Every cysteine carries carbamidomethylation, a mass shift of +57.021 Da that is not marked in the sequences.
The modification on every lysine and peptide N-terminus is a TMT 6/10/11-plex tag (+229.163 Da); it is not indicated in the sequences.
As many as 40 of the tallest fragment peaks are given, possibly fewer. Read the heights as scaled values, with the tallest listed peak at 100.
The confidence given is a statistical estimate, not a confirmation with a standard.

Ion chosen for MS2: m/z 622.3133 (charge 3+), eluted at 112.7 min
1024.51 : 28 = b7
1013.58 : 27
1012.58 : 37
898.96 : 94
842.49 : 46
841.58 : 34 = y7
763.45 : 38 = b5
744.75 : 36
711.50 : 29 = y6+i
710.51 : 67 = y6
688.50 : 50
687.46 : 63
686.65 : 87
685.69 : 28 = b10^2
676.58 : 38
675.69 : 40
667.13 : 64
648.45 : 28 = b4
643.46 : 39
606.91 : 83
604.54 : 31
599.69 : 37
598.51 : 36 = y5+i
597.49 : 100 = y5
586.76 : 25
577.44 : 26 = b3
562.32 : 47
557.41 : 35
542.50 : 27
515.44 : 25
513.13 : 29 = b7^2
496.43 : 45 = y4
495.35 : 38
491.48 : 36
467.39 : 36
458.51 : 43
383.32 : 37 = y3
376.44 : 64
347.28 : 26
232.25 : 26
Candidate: EAFADCTMLTIAHR (firm)
Chemical formula: C77[13C]4H130N21[15N]O24S2
Calculated monoisotopic mass: 1863.9174 Da
Matched intensity: 30%
Backbone bonds with an ion: 8 of 13
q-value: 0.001
Source protein: ATP-binding cassette sub-family C member 5 (ABCC5, O15440)
Protein positions: 1374-1387
Taxon: Homo sapiens
Residues whose order the peaks leave open: E1-F3, C6-T7, A12-R14

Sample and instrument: The sample was taken from Homo sapiens. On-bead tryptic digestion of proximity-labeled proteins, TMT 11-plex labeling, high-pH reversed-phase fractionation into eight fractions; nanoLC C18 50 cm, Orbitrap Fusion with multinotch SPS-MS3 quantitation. Protease: trypsin. Peptides were fragmented with CID and the spectra were recorded on Orbitrap Fusion. Fragments were measured at unit resolution, so match them within 0.5 m/z.